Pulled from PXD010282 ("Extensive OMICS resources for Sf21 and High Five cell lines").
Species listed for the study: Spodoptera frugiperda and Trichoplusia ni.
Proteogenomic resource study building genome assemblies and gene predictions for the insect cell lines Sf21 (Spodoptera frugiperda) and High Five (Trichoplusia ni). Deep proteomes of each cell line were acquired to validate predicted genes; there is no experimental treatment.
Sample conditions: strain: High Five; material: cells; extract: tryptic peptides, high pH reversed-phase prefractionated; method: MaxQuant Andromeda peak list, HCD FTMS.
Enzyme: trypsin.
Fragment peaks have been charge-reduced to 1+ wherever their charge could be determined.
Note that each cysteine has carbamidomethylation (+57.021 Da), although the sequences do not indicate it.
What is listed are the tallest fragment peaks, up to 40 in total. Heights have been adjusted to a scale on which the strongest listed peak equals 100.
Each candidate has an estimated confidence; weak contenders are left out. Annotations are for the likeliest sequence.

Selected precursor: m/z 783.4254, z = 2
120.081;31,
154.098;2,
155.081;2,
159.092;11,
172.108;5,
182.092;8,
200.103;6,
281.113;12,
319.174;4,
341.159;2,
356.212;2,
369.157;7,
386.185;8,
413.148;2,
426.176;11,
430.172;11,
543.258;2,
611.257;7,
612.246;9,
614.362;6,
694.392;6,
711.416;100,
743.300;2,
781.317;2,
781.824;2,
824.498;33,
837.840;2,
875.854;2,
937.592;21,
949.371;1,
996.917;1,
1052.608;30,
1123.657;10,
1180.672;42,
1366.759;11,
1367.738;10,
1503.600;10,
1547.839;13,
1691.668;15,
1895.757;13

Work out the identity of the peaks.
319.17 → y3 +SGR
614.36 → y6 +PVV
711.42 → y7 +P
356.21 → y7(2+)
824.50 → y8 +L
937.59 → y9 +I
1052.61 → y10 +D
1123.66 → y11 +A
1180.67 → y12 +G
1366.76 → y13 +W
200.10 → b2 +QA
386.19 → b3 +W
694.39 → y7-NH3
182.09 → b2-H2O
369.16 → b3-NH3
426.18 → b4-NH3
611.26 → b6-H2O
612.25 → b6-NH3
172.11 → a2
430.17 → internal WGAD
159.09 → Imm-W

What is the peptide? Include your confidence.
QAWGADILPPVVSGR (almost certain)